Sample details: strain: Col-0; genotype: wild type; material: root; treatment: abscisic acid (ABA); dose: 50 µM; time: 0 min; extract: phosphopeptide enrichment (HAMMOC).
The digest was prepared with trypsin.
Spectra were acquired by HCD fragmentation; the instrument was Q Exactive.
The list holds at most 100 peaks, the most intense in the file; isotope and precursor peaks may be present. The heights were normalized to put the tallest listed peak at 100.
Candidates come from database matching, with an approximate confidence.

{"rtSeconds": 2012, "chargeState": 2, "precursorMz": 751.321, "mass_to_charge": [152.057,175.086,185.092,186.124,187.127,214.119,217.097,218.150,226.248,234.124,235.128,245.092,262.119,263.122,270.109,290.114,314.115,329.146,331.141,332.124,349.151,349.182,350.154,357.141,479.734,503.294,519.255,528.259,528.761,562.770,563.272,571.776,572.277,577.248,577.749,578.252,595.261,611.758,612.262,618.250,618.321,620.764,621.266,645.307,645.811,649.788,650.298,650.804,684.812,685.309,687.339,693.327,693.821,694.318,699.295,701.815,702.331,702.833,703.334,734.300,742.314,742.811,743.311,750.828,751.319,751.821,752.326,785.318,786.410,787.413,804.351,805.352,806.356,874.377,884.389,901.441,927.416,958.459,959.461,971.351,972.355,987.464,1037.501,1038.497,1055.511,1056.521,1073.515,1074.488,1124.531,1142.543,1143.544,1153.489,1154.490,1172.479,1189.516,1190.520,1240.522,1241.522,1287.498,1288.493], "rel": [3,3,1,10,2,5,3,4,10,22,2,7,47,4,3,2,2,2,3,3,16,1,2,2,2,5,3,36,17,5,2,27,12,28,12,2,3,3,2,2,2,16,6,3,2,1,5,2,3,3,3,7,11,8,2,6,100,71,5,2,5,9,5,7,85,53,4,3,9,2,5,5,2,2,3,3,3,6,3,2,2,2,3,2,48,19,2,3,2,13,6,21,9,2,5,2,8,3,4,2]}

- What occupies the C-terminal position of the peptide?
  Lysine (K).

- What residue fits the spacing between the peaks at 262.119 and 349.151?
  The residue matching the gap of 87.032 is serine (S), residue mass 87.032.

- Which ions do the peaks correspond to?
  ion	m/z
int. SP	185.092
y2	218.150
a2	234.124
a2 isotope	235.128
b2-NH3	245.092
b2	262.119
b2 isotope	263.122
int. PGD	270.109
b3-H2O	331.141
b3-NH3	332.124
b3	349.151
b3 isotope	350.154
int. SPGD	357.141
y9-H3PO4 2+	479.734
y4	503.294
y10-H3PO4 2+	528.259
y10-H3PO4 2+ isotope	528.761
y11-H3PO4 2+	571.776
y11-H3PO4 2+ isotope	572.277
y10 2+	577.248
y10 2+ isotope	577.749
y10 2+ 2nd isotope	578.252
y11-H2O 2+	611.758
y11-H2O 2+ isotope	612.262
b6	618.250
y5	618.321
y11 2+	620.764
y11 2+ isotope	621.266
y12-H3PO4 2+	645.307
y12-H3PO4 2+ isotope	645.811
y6-H3PO4	687.339
prec-H3PO4 2+	702.331
prec-H3PO4 2+ isotope	702.833
prec-H3PO4 2+ 2nd isotope	703.334
prec-H2O 2+	742.314
prec-NH3 2+	742.811
prec-NH3 2+ isotope	743.311
prec 2+	751.319
prec 2+ isotope	751.821
prec 2+ 2nd isotope	752.326
y6	785.318
y7-H3PO4	786.410
y7-H3PO4 isotope	787.413
y7	884.389
y8-H3PO4	901.441
y9-H3PO4	958.459
y9-H3PO4 isotope	959.461
y10-H3PO4	1055.511
y10-H3PO4 isotope	1056.521
y11-H3PO4	1142.543
y11-H3PO4 isotope	1143.544
y10	1153.489
y10 isotope	1154.490
y11	1240.522
y11 isotope	1241.522

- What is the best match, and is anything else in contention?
  #1 NFSPGDVS[Phospho]DREAK - 0.99

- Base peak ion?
  The ion at m/z 702.331 is prec-H3PO4 2+, corresponding to the whole peptide after loss of phosphoric acid.

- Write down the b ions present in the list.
  b2, b3 and b6.

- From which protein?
  Peptidyl-prolyl cis-trans isomerase CYP63 (CYP63, Q9LY75), residues 197 to 209 (shared; other genes: 3).